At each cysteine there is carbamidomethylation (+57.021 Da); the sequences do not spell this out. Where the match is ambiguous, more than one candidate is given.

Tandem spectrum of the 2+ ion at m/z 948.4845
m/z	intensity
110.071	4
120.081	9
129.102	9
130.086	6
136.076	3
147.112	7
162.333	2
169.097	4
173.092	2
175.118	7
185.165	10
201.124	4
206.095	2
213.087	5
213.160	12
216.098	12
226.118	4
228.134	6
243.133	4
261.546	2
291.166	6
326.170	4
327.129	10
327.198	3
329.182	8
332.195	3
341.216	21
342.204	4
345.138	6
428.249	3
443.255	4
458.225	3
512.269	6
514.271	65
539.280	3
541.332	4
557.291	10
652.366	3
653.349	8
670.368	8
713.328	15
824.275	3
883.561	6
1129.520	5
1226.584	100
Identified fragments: 175.12 is y1, 514.27 is y4, 1129.52 is y9, 1226.58 is y10, 213.16 is b2, 342.20 is b3, 443.26 is b4, 557.29 is b5, 670.37 is b6, 539.28 is b5-H2O, 652.37 is b6-H2O, 653.35 is b6-NH3, 185.17 is a2, 213.09 is DP internal, 216.10 is TN internal, 226.12 is PQ internal, 228.13 is NI internal, 243.13 is LE internal, 327.13 is ETN-H2O internal, 329.18 is TNI internal, 345.14 is ETN internal, 458.23 is LETN internal, 713.33 is PPQFQD internal, 120.08 is immonium F
Ranking:
* VLETNIPPQFQDPQNR (99%)
Formula: C83H130N24O27
Monoisotopic mass: 1894.9537 Da
Mass error: +0.4 ppm
Explained intensity: 76%
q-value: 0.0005
Observed mass: 1894.954 Da
Residues whose order the peaks leave open: V1-L2, P8-D12, P13-N15

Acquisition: Protein cleavage by trypsin. Mass spectrometer used: Q Exactive. The peak lists were processed by MaxQuant, which moves fragments of known charge to their 1+ m/z.